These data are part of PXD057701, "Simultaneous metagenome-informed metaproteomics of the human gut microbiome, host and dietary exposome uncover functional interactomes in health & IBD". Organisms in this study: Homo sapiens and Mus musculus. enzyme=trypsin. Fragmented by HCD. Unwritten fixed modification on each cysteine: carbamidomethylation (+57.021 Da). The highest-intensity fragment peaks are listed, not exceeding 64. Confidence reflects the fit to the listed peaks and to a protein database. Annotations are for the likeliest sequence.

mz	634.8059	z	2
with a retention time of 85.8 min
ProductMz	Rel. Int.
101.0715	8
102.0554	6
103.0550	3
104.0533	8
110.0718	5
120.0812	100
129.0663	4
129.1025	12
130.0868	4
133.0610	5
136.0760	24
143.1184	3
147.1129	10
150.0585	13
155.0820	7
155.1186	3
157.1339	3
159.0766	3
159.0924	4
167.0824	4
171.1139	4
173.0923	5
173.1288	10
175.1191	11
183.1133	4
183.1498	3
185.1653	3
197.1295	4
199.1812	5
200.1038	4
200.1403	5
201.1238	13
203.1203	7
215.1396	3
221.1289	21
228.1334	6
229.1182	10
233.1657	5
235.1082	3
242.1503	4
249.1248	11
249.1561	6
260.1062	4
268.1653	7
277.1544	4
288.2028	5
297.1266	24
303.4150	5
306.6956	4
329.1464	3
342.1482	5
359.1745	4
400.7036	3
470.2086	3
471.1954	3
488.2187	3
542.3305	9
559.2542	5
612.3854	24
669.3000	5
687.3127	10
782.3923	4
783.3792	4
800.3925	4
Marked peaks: 101.0715 -> a1 | 102.0554 -> imm. E | 104.0533 -> imm. M | 120.0812 -> imm. F | 150.0585 -> y1 | 260.1062 -> b2 | 297.1266 -> y2 | 329.1464 -> internal EAQ | 342.1482 -> b3-NH3 | 359.1745 -> b3 | 470.2086 -> b4-H2O | 471.1954 -> b4-NH3 | 488.2187 -> b4 | 559.2542 -> b5 | 669.3000 -> b6-H2O | 687.3127 -> b6 | 782.3923 -> b7-H2O | 800.3925 -> b7
Suggested sequence: QMVEAQLATFM
Est. probability: 99%
Elemental formula: C55H89N13O17S2
Precursor error: +2.5 ppm
Matched intensity: 41%
Bond coverage: 8 of 10
Protein: Protein S100-A9 (S100a9, P31725)
Position in protein: 40-50
Precursor neutral mass: 1267.597 Da